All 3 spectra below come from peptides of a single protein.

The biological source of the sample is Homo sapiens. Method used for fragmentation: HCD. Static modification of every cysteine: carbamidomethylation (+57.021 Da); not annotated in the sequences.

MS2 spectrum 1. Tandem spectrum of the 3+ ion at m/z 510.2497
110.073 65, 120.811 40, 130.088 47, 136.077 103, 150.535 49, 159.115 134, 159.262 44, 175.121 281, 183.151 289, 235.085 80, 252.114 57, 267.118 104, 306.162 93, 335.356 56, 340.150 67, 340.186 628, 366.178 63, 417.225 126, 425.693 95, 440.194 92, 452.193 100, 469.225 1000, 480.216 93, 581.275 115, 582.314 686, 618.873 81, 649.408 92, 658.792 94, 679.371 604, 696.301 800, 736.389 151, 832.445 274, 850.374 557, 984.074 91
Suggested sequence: SENHLDPGPIYMR (99%)
Peaks accounted for:
175.121  y1
306.162  y2
469.225  y3
582.314  y4
679.371  y5
340.186  y5^2+
736.389  y6
417.225  y7^2+
581.275  b5
696.301  b6
850.374  b8
425.693  b8^2+
366.178  int. HLD
110.073  Imm-H
136.077  Imm-Y

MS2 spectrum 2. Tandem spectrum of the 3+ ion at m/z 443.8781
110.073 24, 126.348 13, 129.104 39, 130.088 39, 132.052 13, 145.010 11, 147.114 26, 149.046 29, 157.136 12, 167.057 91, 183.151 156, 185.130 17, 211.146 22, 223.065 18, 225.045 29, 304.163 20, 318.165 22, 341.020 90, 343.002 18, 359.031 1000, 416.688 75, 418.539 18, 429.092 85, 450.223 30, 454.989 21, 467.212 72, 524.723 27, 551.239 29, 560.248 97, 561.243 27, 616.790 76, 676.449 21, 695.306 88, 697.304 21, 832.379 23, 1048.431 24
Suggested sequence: PLADTHMNSSEK (99%)
Peaks accounted for:
147.114  y1
450.223  y4
695.306  y6
832.379  y7
416.688  y7^2+
467.212  y8^2+
1048.431  y9
524.723  y9^2+
560.248  y10^2+
616.790  y11^2+
211.146  b2
318.165  b6^2+
129.104  y1-H2O
130.088  y1-NH3
551.239  y10-H2O^2+
183.151  a2
110.073  Imm-H

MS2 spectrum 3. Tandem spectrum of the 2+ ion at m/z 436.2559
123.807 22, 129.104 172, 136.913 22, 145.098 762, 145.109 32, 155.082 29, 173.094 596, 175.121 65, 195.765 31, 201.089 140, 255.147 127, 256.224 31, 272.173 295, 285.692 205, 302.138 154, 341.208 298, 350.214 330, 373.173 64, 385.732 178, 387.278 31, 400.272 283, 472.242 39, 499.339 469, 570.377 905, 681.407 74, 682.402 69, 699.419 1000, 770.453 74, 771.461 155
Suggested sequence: TAEAVKPR (99%)
Peaks accounted for:
175.121  y1
272.173  y2
400.272  y3
499.339  y4
570.377  y5
285.692  y5^2+
699.419  y6
350.214  y6^2+
770.453  y7
385.732  y7^2+
173.094  b2
302.138  b3
373.173  b4
472.242  b5
255.147  y2-NH3
681.407  y6-H2O
682.402  y6-NH3
341.208  y6-H2O^2+
155.082  b2-H2O
145.098  a2
201.089  int. AE

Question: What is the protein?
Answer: Leucine-rich repeat-containing protein 42 (LRRC42, Q9Y546).

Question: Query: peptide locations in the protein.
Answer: SENHLDPGPIYMR (7-19), TAEAVKPR (318-325), PLADTHMNSSEK (351-362).

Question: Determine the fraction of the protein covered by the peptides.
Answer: 33 of 428 residues covered (8%).